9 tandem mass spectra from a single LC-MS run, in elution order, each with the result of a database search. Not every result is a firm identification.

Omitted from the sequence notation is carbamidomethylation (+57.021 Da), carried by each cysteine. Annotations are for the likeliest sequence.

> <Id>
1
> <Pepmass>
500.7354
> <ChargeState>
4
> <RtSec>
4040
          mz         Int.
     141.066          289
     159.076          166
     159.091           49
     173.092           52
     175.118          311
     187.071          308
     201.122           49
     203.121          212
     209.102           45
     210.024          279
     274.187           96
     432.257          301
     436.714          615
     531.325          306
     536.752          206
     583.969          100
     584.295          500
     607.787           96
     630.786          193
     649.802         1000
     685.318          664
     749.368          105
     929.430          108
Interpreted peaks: {"y1 +R": 175.118, "y7++": 436.714, "y9++ +AE": 536.752, "y11++ +PE": 649.802, "y12++ +A": 685.318, "y13++ +K": 749.368, "b2 +AD": 187.071, "a2": 159.076, "imm. W": 159.091}
First choice: ADEWKAPEAEPGEREER via the M+1 peak - 0.60; alternatively ADEWKAPEAEPEEREGR via the M+1 peak - 0.30
Different peptides fit this precursor.

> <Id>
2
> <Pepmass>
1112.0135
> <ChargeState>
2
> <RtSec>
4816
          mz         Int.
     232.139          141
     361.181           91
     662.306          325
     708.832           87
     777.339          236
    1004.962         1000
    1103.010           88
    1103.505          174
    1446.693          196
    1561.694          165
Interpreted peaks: {"y2 +GR": 232.139, "y3 +E": 361.181, "y6 +ATE": 662.306, "y7 +N[+0.9840]": 777.339, "y13++": 708.832, "y19++": 1004.962, "b14": 1446.693, "b15 +N[+0.9840]": 1561.694, "prec-H2O++": 1103.010, "prec-NH3++": 1103.505}
First choice: VDSVGYGETRPVADN[+0.9840]ATEEGR - 0.90
Calculated monoisotopic mass: 2222.0087 Da; Error: +1.7 ppm; Cleavages seen: 6 of 20; Protein match: Outer membrane porin F (oprF, Q88L46); Taxon: Pseudomonas putida

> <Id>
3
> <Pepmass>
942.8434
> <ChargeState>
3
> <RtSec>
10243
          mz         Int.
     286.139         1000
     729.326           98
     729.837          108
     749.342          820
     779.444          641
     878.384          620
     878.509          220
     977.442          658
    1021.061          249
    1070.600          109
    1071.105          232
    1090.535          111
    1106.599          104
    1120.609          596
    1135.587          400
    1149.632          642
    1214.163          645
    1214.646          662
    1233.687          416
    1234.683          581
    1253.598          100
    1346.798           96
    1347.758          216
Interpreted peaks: {"y7": 779.444, "y8 +V": 878.509, "y10 +NQ": 1120.609, "y11 +L": 1233.687, "y12 +I": 1346.798, "y19++": 1021.061, "y20++ +V": 1070.600, "y22++ +SA": 1149.632, "y23++ +E": 1214.163, "b3 +GVE": 286.139, "y20++ isotope": 1071.105, "y11 isotope": 1234.683}
First choice: GVEIESAVADGKHSVILNQVTYGIAVR via the M+1 peak - 0.90
Calculated monoisotopic mass: 2824.5083 Da; Cleavages seen: 10 of 26; Protein match: Aspartate carbamoyltransferase catalytic subunit (pyrB, Q88D30); Taxon: Pseudomonas putida

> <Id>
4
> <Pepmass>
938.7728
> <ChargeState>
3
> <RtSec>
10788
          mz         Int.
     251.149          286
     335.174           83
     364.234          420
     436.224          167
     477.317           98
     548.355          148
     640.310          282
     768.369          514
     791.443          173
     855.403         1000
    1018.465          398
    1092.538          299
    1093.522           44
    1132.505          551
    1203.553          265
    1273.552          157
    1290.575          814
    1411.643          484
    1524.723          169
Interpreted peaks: {"y3 +GMK": 335.174, "y4 +T": 436.224, "y6 +GF": 640.310, "y8 +GA": 768.369, "y9 +S": 855.403, "y10 +Y": 1018.465, "y11 +N": 1132.505, "y12 +A": 1203.553, "y13 +S": 1290.575, "b2 +LH": 251.149, "b3 +L": 364.234, "b4 +I": 477.317, "b5 +A": 548.355, "b7 +NE": 791.443, "b10 +N[+0.9840]GE": 1092.538, "b13 +FDG": 1411.643, "b14 +I": 1524.723, "y13-NH3": 1273.552}
First choice: LHLIANEN[+0.9840]GEFDGISANYSGAGFTGMK - 0.90
Calculated monoisotopic mass: 2813.2967 Da; Error: -0.0 ppm; Cleavages seen: 16 of 26

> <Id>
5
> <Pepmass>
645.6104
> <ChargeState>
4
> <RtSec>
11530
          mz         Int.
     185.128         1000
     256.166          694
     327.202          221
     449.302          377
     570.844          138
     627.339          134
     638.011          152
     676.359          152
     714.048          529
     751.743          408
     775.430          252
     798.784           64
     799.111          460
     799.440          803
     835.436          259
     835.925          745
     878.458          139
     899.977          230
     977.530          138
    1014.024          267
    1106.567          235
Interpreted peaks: {"y8++": 449.302, "y10++ +QN[+0.9840]": 570.844, "y15++": 835.925, "y16++ +K": 899.977, "y17+++ +L": 638.011, "y18++ +D": 1014.024, "y18+++": 676.359, "y19+++ +I": 714.048, "y20+++ +I": 751.743, "y21+++ +A": 775.430, "b2 +AL": 185.128, "b3 +A": 256.166, "b4 +A": 327.202}
First choice: ALAAIIDLKGDNEDQN[+0.9840]VGIALLRR - 0.75; alternatively ALAAIIDLKGDNEDQ[+0.9840]NVGIALLRR - 0.10
The doubt is over which residue is modified.
Protein match: Chaperonin GroEL (groEL, Q88N55); Taxon: Pseudomonas putida

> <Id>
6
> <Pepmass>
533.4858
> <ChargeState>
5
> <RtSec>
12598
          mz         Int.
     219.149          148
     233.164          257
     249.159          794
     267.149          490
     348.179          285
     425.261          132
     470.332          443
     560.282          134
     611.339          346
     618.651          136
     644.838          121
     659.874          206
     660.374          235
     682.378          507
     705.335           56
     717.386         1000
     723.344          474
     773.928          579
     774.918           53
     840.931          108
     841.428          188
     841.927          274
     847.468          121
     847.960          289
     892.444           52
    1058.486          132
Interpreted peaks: {"y4": 470.332, "y11++": 659.874, "y12++ +D": 717.386, "y13++ +I": 773.928, "y14++ +F": 847.468, "b5": 560.282, "b6 +Y": 723.344, "b6-H2O": 705.335, "y11++ isotope": 660.374}
First choice: SGKWTYVFFIDFVGHHRDPLIK via the M+1 peak - 0.90
Calculated monoisotopic mass: 2661.3856 Da; Cleavages seen: 7 of 21; Protein match: Bifunctional chorismate mutase/prephenate dehydratase (pheA, Q88M06); Taxon: Pseudomonas putida

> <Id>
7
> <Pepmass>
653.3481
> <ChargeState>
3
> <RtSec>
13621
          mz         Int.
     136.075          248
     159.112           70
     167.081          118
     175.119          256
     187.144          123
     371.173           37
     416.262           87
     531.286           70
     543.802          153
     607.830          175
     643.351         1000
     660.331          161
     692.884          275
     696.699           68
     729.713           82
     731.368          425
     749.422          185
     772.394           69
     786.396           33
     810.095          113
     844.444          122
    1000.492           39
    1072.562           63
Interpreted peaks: {"y1 +R": 175.119, "y4 +EIN": 531.286, "y5 +E": 660.331, "b9": 1072.562}
First choice: DLRLWDTATLLEEINR - 0.85
Calculated monoisotopic mass: 1957.0269 Da; Error: -2.3 ppm; Cleavages seen: 4 of 15

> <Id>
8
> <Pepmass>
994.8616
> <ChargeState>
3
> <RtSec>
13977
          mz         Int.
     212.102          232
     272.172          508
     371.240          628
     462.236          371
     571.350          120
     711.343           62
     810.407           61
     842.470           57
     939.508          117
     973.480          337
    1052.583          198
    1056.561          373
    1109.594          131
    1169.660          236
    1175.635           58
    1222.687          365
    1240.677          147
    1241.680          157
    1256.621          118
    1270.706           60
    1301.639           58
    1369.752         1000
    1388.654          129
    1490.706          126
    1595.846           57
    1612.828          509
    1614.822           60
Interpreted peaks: {"y2 +PR": 272.172, "y3 +V": 371.240, "y5 +TV": 571.350, "y9": 1056.561, "y10 +I": 1169.660, "y11 +T": 1270.706, "y14 +PNM": 1612.828, "b8": 939.508, "b9 +I": 1052.583, "b10 +G": 1109.594, "b11 +L": 1222.687, "b12 +F": 1369.752, "b22++": 1256.621, "int PN": 212.102}
First choice: HIGYVIQQIGLFPNMTIEENITVVPR via the M+1 peak - 0.80; alternatively HIGYVIQQIGLFPN[+0.9840]MTIEENITVVPR - 0.10
The extra dalton could be deamidation or an isotope peak.
Protein match: Quaternary amine transport ATP-binding protein (yehX, Q88PI2); Taxon: Pseudomonas putida

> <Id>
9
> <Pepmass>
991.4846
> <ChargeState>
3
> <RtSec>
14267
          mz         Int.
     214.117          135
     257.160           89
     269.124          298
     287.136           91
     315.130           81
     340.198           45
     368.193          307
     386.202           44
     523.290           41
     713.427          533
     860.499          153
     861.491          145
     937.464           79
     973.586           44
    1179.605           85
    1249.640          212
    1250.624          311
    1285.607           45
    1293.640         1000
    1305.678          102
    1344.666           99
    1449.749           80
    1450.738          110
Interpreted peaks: {"y6": 713.427, "y7 +F": 860.499, "y8 +L": 973.586, "y11 +NSM": 1305.678, "y22++": 1293.640, "b3 +VGG": 214.117, "b5 +AT": 386.202, "b24++": 1285.607, "b5-H2O": 368.193, "int GGAT": 287.136}
First choice: VGGATPFDDDEFSSLKNSMLFPTILNR via the M+1 peak - 0.75; alternatively VGGATPFDDDEFSSLKNAM[+15.9949]LFPTILNR via the M+1 peak - 0.10

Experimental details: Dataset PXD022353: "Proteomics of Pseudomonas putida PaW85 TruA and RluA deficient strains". The biological material was derived from Pseudomonas putida KT2440. Sample conditions: strain: PaW85 (KT2440 isogenic); material: whole cells; genotype: wild type; medium: M9 glucose + casamino acids; time: mid-log phase. Proteolysis was carried out with trypsin. The instrument in this experiment was LTQ Orbitrap XL.